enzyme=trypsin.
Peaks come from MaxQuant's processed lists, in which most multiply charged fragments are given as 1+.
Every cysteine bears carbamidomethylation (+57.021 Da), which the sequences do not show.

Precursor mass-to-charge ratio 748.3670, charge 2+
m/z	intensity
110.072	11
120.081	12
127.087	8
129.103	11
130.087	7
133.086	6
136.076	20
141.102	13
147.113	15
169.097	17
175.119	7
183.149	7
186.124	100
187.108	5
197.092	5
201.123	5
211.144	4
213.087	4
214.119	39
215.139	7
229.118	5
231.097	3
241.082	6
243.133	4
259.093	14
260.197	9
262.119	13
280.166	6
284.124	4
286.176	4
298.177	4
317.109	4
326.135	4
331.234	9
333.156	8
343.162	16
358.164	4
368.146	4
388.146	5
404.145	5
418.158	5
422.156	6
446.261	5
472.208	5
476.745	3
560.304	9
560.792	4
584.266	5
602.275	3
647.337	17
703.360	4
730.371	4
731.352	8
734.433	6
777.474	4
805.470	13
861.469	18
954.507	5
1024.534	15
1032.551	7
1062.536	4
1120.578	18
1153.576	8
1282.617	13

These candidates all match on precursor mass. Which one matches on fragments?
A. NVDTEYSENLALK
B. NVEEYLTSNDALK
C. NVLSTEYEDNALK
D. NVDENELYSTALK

B. b and y ions with a match: 5 for A, 13 for B, 6 for C and 5 for D.

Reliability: near certain
Fragment matches:
ion	m/z
y1-H2O	129.103
y1-NH3	130.087
imm(Y)	136.076
y1	147.113
a2	186.124
b2-NH3	197.092
internal VE-CO	201.123
b2	214.119
internal LT	215.139
internal VE	229.118
internal EE-CO	231.097
internal EE-H2O	241.082
internal EE	259.093
y2	260.197
internal SND	317.109
b3-NH3	326.135
y3	331.234
b3	343.162
internal VEE	358.164
internal SNDA	388.146
internal EEY-H2O	404.145
internal TSND	418.158
internal EEY	422.156
y4	446.261
b4	472.208
y5	560.304
y6	647.337
y7-H2O	730.371
y7-NH3	731.352
y8	861.469
y9	1024.534
y10	1153.576
y11	1282.617